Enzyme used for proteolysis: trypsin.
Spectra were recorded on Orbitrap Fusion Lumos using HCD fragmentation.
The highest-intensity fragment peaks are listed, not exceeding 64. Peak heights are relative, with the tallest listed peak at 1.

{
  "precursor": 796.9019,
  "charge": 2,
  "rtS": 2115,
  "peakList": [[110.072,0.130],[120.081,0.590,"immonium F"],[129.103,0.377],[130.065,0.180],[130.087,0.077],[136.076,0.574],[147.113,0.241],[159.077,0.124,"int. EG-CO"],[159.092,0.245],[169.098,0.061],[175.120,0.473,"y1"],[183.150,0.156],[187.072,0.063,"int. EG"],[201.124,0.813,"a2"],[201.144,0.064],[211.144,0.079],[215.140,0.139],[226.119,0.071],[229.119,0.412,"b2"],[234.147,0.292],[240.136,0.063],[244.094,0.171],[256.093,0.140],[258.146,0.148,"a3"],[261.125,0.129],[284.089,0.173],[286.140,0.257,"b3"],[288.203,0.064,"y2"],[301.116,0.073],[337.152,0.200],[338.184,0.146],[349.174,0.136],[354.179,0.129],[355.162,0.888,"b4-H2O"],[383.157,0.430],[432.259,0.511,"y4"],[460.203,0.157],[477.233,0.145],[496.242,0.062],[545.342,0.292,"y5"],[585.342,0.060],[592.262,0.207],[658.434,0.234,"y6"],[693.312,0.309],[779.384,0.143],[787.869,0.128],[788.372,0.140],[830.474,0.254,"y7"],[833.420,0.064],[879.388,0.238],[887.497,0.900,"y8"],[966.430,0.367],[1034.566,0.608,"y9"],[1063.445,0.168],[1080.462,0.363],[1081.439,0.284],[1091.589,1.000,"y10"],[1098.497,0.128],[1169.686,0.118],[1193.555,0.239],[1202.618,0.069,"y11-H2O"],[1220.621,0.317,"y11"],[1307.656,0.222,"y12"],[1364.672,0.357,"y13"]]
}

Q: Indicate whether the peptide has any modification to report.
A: Yes; carbamidomethylation on D9.

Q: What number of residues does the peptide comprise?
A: Residues: 15.

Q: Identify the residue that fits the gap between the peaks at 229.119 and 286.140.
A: Gap of 57.021 observed, consistent with residue mass 57.021 for glycine (G).

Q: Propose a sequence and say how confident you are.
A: DLGSEGFGD[Carbamidomethyl]LLGSIR [0.90]

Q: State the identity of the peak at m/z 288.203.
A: m/z 288.203 = y2; the last 2 residues (IR), charge 1+.

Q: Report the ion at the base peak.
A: That peak, m/z 1091.589, is y10: the last 10 residues (GFGDLLGSIR), charge 1+.

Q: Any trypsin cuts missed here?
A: Zero missed sites.